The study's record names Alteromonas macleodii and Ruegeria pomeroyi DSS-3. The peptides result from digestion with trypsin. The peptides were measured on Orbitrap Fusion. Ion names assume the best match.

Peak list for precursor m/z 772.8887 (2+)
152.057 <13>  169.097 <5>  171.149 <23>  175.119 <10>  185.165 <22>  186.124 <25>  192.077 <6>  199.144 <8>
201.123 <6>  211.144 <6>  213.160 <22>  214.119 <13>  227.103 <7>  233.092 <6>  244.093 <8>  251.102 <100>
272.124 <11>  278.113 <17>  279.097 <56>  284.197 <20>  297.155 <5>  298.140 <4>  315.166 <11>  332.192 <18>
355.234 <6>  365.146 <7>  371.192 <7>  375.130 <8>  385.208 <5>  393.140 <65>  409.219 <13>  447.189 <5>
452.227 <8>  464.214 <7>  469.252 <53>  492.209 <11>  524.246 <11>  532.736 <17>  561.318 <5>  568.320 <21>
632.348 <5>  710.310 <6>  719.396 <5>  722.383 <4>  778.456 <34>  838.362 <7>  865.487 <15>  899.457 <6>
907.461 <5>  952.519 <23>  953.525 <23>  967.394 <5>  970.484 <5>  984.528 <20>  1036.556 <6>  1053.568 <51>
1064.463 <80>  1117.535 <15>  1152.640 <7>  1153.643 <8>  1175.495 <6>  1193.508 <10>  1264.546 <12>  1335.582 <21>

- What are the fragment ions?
  IV-CO internal 185.165 | NV-CO internal 186.124 | y2-NH3 201.123 | PI internal 211.144 | IV internal 213.160 | NV internal 214.119 | a2 251.102 | SSP internal 272.124 | YN internal 278.113 | b2 279.097 | y3-NH3 315.166 | y3 332.192 | a3 365.146 | b3-H2O 375.130 | SSPI internal 385.208 | b3 393.140 | y4-NH3 452.227 | a4 464.214 | y4 469.252 | b4 492.209 | y5 568.320 | PIVHNA internal 632.348 | y7 778.456 | y8 865.487 | y9 952.519 | y9 13C 953.525 | y10 1053.568 | y11 1152.640 | y11 13C 1153.643

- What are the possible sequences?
  DYNVTSSPIVHNAK
Conf.: 99%

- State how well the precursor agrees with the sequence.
  -0.1 ppm, based on a calculated m/z of 772.8888.

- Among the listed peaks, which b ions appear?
  b2, b3 and b4.